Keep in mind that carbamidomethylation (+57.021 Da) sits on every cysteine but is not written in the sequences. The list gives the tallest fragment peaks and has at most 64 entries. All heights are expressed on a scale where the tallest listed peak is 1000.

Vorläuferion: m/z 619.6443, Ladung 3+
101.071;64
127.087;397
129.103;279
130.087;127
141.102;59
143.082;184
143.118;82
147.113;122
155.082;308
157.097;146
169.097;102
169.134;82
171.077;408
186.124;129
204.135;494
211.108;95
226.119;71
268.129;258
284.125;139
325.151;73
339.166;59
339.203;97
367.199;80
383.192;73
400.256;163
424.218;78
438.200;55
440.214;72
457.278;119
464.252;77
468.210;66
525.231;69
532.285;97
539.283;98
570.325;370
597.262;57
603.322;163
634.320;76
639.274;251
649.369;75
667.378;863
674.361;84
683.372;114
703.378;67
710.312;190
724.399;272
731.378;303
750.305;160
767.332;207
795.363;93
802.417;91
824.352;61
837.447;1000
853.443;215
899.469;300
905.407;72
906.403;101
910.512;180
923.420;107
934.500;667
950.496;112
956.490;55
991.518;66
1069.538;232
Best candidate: VGP[+15.9949]P[+15.9949]GPSGNAGPP[+15.9949]GPP[+15.9949]GPVGK
Estimated probability: 0.40
Alternative assignments: VGPP[+15.9949]GP[+15.9949]SGNAGPP[+15.9949]GPP[+15.9949]GPVGK, 0.30
The peaks do not settle the modification site.
Measured neutral mass: 1855.911 Da
Peak assignments (first sequence):
147.113	y1
204.135	y2
400.256	y4
457.278	y5
570.325	y6
667.378	y7
724.399	y8
837.447	y9
934.500	y10
991.518	y11
157.097	b2
383.192	b4
440.214	b5
795.363	b9
923.420	b11
130.087	y1-NH3
186.124	y2-H2O
905.407	b11-H2O
906.403	b11-NH3
129.103	a2
127.087	internal GP-CO
143.082	internal GP[+15.9949]-CO
155.082	internal GP
171.077	internal GP[+15.9949]
211.108	internal PP[+15.9949]
226.119	internal AGP
268.129	internal P[+15.9949]GP
284.125	internal GP[+15.9949]P[+15.9949]
325.151	internal GPP[+15.9949]G
339.166	internal AGPP[+15.9949]
367.199	internal P[+15.9949]GPV
424.218	internal P[+15.9949]GPVG
438.200	internal P[+15.9949]GPP[+15.9949]G
464.252	internal PP[+15.9949]GPV
468.210	internal P[+15.9949]P[+15.9949]GPS
525.231	internal P[+15.9949]P[+15.9949]GPSG

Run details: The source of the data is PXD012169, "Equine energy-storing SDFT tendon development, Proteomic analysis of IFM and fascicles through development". Sample source (organism): Equus caballus. Digested with trypsin. The peptides were measured on Q Exactive.